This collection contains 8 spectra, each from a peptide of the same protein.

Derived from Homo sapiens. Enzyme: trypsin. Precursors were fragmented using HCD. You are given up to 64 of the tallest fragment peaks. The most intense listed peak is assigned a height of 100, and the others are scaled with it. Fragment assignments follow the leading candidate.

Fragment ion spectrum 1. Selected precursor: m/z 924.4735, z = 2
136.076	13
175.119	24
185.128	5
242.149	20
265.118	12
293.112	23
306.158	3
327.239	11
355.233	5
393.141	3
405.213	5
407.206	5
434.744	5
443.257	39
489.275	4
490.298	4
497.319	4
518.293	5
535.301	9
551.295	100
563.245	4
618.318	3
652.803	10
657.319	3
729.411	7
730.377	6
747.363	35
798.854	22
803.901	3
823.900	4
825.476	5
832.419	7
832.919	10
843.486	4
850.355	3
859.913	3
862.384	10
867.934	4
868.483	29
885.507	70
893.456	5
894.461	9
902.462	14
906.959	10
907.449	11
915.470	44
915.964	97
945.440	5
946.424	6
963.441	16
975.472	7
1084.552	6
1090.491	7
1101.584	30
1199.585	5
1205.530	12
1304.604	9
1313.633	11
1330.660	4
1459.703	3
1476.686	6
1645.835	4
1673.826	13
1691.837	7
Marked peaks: 136.076 -> immonium Y, 175.119 -> y1+, 185.128 -> b2+, 242.149 -> b3+, 306.158 -> y2+, 327.239 -> a4+, 355.233 -> b4+, 393.141 -> int YND, 405.213 -> int AGLY, 407.206 -> y3+, 490.298 -> a5+, 518.293 -> b5+, 535.301 -> y4+, 551.295 -> y9++, 747.363 -> b7+, 803.901 -> y13++, 823.900 -> y14-NH3++, 832.419 -> y14++, 832.919 -> y14++ isotope, 867.934 -> y15++, 868.483 -> y7-NH3+, 885.507 -> y7+, 915.470 -> precursor-H2O++, 915.964 -> precursor-NH3++, 963.441 -> b9+, 1084.552 -> y9-NH3+, 1101.584 -> y9+, 1199.585 -> y10-NH3+, 1313.633 -> b12+, 1330.660 -> y11+, 1476.686 -> y12-NH3+, 1645.835 -> a15+, 1673.826 -> b15+
Suggested sequence: IAGLYNDSEPPRKTMR
Conf.: 99%

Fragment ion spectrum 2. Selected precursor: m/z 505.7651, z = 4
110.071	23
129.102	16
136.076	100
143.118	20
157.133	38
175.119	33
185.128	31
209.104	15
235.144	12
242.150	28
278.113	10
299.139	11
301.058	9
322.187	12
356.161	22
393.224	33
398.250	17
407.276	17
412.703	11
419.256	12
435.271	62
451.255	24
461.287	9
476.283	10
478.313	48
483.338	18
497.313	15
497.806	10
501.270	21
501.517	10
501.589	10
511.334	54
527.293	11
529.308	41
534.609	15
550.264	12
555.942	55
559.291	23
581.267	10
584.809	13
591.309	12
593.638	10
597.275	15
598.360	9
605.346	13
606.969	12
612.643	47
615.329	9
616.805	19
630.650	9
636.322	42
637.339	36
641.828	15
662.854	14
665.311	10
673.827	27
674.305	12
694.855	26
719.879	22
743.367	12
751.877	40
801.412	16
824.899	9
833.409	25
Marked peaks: 136.076 -> immonium Y, 157.133 -> a2+, 175.119 -> y1+, 185.128 -> b2+, 242.150 -> b3+, 278.113 -> int YN, 501.589 -> y12+++, 529.308 -> y8++, 555.942 -> y13+++, 593.638 -> y14+++, 605.346 -> y10-CH4SO++, 612.643 -> y15+++, 636.322 -> y16+++, 637.339 -> y10++, 662.854 -> y11-CH4SO++, 694.855 -> y11++, 719.879 -> y12-CH4SO++, 743.367 -> y12-NH3++, 751.877 -> y12++, 801.412 -> y13-CH4SO++, 824.899 -> y13-NH3++, 833.409 -> y13++
Suggested sequence: IAGLYNDSEPPRKTM[Oxidation]RR
Conf.: 99%

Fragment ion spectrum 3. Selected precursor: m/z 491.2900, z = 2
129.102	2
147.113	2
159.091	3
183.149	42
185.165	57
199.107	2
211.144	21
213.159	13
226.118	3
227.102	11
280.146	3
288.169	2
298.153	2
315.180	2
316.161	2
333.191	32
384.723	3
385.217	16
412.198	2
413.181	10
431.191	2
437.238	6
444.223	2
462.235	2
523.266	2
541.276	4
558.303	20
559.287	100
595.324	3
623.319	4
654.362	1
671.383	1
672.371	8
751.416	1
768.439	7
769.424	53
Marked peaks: 129.102 -> y1-H2O+, 147.113 -> y1+, 159.091 -> immonium W, 183.149 -> int IP-CO, 185.165 -> a2+, 199.107 -> int PQ[Deamidated]-CO, 211.144 -> int IP, 213.159 -> b2+, 227.102 -> int PQ[Deamidated], 280.146 -> y4++, 315.180 -> y2-H2O+, 316.161 -> y2-NH3+, 333.191 -> y2+, 385.217 -> y6++, 413.181 -> int PQ[Deamidated]W, 437.238 -> int PLPQ[Deamidated], 444.223 -> y3-H2O+, 462.235 -> y3+, 541.276 -> y4-H2O+, 559.287 -> y4+, 623.319 -> int PLPQ[Deamidated]W, 672.371 -> y5+, 769.424 -> y6+
Suggested sequence: VIPLPQ[Deamidated]WK
Conf.: 99%

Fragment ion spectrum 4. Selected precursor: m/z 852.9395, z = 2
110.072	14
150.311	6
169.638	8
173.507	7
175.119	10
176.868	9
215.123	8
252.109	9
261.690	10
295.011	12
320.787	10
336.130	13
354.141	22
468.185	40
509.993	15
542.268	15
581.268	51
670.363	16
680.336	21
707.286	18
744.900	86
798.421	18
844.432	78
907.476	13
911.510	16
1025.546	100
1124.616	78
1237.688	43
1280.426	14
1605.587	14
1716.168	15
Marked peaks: 110.072 -> immonium H, 175.119 -> y1+, 252.109 -> int HN, 336.130 -> b3-H2O+, 354.141 -> b3+, 468.185 -> b4+, 542.268 -> y4+, 581.268 -> b5+, 670.363 -> y5+, 680.336 -> b6+, 744.900 -> y12++, 798.421 -> y6+, 844.432 -> precursor-NH3++, 911.510 -> y7+, 1025.546 -> y8+, 1124.616 -> y9+
Suggested sequence: SEHNLVNIQKTHER
Conf.: 99%

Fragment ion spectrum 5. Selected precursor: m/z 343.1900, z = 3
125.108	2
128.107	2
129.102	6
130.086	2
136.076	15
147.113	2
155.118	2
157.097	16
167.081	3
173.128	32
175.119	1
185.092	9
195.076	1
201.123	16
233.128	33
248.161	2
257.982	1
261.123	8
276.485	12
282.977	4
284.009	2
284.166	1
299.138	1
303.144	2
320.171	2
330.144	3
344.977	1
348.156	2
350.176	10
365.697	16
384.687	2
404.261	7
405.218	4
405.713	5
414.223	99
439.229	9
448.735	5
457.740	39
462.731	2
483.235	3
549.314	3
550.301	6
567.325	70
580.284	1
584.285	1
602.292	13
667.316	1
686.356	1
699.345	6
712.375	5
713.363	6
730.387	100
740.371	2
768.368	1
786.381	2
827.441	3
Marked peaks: 129.102 -> y1-H2O+, 130.086 -> y1-NH3+, 136.076 -> immonium Y, 147.113 -> y1+, 157.097 -> int SP-CO, 167.081 -> int SP-H2O, 173.128 -> a2+, 185.092 -> int SP, 201.123 -> b2+, 233.128 -> int PY-CO, 248.161 -> y2+, 261.123 -> int PY, 276.485 -> y6+++, 284.166 -> y4++, 320.171 -> int YR, 330.144 -> int SPY-H2O, 348.156 -> int SPY, 365.697 -> y5++, 404.261 -> y3+, 405.218 -> y6-H2O++, 405.713 -> y6-NH3++, 414.223 -> y6++, 448.735 -> y7-H2O++, 457.740 -> y7++, 483.235 -> int YYR, 549.314 -> y4-H2O+, 550.301 -> y4-NH3+, 567.325 -> y4+, 580.284 -> int PYYR, 584.285 -> int YYRT, 712.375 -> y5-H2O+, 713.363 -> y5-NH3+, 730.387 -> y5+, 827.441 -> y6+
Suggested sequence: ISPYYRTK
Conf.: 99%

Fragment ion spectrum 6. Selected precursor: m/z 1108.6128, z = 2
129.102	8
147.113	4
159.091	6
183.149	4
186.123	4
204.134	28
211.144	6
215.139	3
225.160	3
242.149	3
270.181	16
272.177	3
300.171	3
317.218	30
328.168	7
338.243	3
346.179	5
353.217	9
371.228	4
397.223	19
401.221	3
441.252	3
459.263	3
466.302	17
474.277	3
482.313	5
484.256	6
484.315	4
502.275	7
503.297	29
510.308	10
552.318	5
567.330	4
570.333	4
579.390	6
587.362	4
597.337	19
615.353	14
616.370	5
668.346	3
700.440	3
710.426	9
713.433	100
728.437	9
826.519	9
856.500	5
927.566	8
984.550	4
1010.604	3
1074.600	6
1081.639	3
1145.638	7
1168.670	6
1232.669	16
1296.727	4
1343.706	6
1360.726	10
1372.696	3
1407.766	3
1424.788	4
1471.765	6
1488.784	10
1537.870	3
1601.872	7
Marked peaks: 129.102 -> a2+, 147.113 -> y1+, 159.091 -> immonium W, 183.149 -> int LP-CO, 186.123 -> y2-H2O+, 204.134 -> y2+, 211.144 -> int LP, 215.139 -> int TL, 242.149 -> int LQ, 270.181 -> b3+, 272.177 -> int LW-CO, 300.171 -> int LW, 317.218 -> y3+, 328.168 -> int LMT-H2O, 346.179 -> int LMT, 397.223 -> int PLW, 401.221 -> b4+, 459.263 -> int LMTL, 484.256 -> b5-H2O+, 503.297 -> y4+, 510.308 -> int LPLW, 567.330 -> int PLWIG, 587.362 -> a6+, 597.337 -> b6-H2O+, 615.353 -> b6+, 700.440 -> a7+, 710.426 -> b7-H2O+, 713.433 -> y6+, 728.437 -> b7+, 826.519 -> y7+, 856.500 -> b8+, 927.566 -> y8+, 984.550 -> b9+, 1010.604 -> y9-CH4SO+, 1074.600 -> y9+, 1081.639 -> y10-CH4SO+, 1145.638 -> y10+, 1168.670 -> y11-CH4SO+, 1232.669 -> y11+, 1296.727 -> y12-CH4SO+, 1343.706 -> y12-NH3+, 1360.726 -> y12+, 1372.696 -> b13-H2O+, 1424.788 -> y13-CH4SO+, 1471.765 -> y13-NH3+, 1488.784 -> y13+, 1537.870 -> y14-CH4SO+, 1601.872 -> y14+
Suggested sequence: GVLMTLLQQSAM[Oxidation]TLPLWIGK
Conf.: 99%

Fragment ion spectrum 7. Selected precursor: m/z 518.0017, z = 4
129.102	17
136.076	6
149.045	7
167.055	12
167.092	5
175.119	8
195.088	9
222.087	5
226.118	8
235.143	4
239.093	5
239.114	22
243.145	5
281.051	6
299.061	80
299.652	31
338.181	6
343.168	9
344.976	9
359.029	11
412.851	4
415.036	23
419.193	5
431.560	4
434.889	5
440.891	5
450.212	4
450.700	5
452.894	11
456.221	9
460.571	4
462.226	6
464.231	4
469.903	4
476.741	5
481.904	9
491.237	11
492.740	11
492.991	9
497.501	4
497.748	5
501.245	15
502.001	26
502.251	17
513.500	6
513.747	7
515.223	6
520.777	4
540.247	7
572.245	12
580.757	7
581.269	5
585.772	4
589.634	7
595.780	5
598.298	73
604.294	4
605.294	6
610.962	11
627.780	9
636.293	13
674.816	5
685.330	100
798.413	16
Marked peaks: 136.076 -> immonium Y, 175.119 -> y1+, 239.114 -> b2+, 243.145 -> int NK, 299.652 -> y4++, 338.181 -> y2+, 343.168 -> y5++, 450.700 -> b7++, 462.226 -> b11+++, 491.237 -> b12+++, 492.740 -> y15++++, 492.991 -> y15++++ isotope, 501.245 -> y3+, 502.001 -> precursor-CH4SO++++, 502.251 -> precursor-CH4SO++++ isotope, 513.500 -> precursor-H2O++++, 513.747 -> precursor-NH3++++, 515.223 -> b8++, 520.777 -> y8++, 572.245 -> b9++, 581.269 -> y4-NH3+, 598.298 -> y4+, 610.962 -> y14+++, 627.780 -> b10-NH3++, 636.293 -> b10++, 685.330 -> y5+, 798.413 -> y6+
Suggested sequence: THERM[Oxidation]QTENKISPYYR
Conf.: 99%

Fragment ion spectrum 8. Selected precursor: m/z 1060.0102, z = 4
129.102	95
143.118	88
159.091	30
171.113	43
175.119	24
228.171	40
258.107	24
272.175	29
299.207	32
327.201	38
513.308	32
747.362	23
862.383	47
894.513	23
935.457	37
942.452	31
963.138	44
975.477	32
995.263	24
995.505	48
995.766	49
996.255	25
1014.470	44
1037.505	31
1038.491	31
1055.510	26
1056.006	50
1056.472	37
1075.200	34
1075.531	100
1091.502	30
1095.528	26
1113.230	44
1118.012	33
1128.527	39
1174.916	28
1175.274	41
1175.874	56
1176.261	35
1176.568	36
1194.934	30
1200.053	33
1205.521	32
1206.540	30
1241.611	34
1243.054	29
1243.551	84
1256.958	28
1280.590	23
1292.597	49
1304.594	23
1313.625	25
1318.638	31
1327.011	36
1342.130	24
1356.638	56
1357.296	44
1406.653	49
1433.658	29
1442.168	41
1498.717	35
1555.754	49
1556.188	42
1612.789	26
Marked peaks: 159.091 -> immonium W, 175.119 -> y1+, 228.171 -> b2+, 299.207 -> b3+, 513.308 -> b5+, 747.362 -> y6+, 862.383 -> y7+, 935.457 -> b25+++, 942.452 -> b9+, 975.477 -> y8+, 1055.510 -> precursor-H2O++++, 1118.012 -> y19++, 1128.527 -> b10+, 1205.521 -> y10+, 1241.611 -> b11+, 1243.054 -> y21++, 1243.551 -> y21++ isotope, 1280.590 -> y33+++, 1292.597 -> y22++, 1304.594 -> y11+, 1313.625 -> y34+++, 1342.130 -> y23++, 1406.653 -> y24++, 1433.658 -> y12+, 1442.168 -> y25++, 1498.717 -> y26++
Suggested sequence: VKAVDGDEQWILAEVVSYSHATNKYEVDDIDEEGKER
Conf.: 99%

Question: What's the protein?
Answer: SAGA-associated factor 29 (SGF29, Q96ES7).

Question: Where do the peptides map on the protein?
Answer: SEHNLVNIQKTHER (31-44), THERMQTENKISPYYR (41-56), ISPYYRTK (51-58), IAGLYNDSEPPRKTMR (100-115), IAGLYNDSEPPRKTMRR (100-116), GVLMTLLQQSAMTLPLWIGK (117-136), VKAVDGDEQWILAEVVSYSHATNKYEVDDIDEEGKER (166-202), VIPLPQWK (210-217).

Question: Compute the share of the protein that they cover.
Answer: covered=110; length=293 residues; coverage=38%